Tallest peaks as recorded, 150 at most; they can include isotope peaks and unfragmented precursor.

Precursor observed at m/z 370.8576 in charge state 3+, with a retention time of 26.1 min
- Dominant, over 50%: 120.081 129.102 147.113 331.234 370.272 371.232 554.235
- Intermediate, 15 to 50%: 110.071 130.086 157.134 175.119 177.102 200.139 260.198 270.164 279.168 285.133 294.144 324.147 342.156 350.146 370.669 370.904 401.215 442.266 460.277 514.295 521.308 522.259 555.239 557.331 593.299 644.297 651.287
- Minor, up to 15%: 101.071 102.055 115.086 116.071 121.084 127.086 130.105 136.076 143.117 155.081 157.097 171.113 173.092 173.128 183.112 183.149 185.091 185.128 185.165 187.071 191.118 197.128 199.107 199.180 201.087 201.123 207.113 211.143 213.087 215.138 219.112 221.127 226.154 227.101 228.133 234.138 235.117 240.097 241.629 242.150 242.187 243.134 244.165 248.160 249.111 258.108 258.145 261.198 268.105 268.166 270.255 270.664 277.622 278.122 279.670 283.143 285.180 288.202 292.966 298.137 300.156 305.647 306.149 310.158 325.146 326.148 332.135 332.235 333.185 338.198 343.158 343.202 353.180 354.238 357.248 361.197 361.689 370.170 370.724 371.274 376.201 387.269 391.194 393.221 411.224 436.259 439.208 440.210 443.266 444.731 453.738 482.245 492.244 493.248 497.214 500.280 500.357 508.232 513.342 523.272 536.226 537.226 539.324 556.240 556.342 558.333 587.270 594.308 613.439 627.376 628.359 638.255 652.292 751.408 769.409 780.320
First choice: GFHPDPEALK
Assignment confidence: 99%
Also possible: n/a
Modified residues: none; Chemical formula: C51H75N13O15; Mass error: +0.4 ppm; Matched intensity: 55%; Observed mass: 1109.551 Da
Labelled peaks:
imm(E)	102.055
imm(H)	110.071
imm(F)	120.081
imm(F) M+1	121.084
y1-H2O	129.102
y1-NH3	130.086
y1-H2O M+1	130.105
y1	147.113
internal-AL-CO	157.134
internal-EA-CO	173.092
a2	177.102
internal-PD-CO	185.091
internal-AL	185.128
internal-PE-CO	199.107
internal-EA	201.087
internal-PD	213.087
internal-PE	227.101
internal-HP	235.117
y2-H2O	242.187
y2	260.198
y5-H2O++	270.164
y5-H2O++ M+1	270.664
b5++	277.622
b5++ M+1	278.122
y5++	279.168
y5++ M+1	279.670
internal-FH	285.133
b3-H2O	324.147
b6++	326.148
y3	331.234
y3 M+1	332.235
b3	342.156
b3 M+1	343.158
internal-HPD	350.146
y7-H2O++	376.201
internal-PEAL	411.224
b4	439.208
y4-H2O	442.266
y4-H2O M+1	443.266
y8-H2O++	444.731
y8++	453.738
y4	460.277
internal-FHPD	497.214
b5-H2O	536.226
b5-H2O M+1	537.226
y5-H2O	539.324
b5	554.235
b5 M+1	555.239
b5 M+2	556.240
y5	557.331
y5 M+1	558.333
b6	651.287
b6 M+1	652.292
y7	769.409

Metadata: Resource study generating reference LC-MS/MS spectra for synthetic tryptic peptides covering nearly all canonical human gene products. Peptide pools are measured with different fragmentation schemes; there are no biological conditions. Fragmentation method: HCD. Origin: chemical peptide synthesis.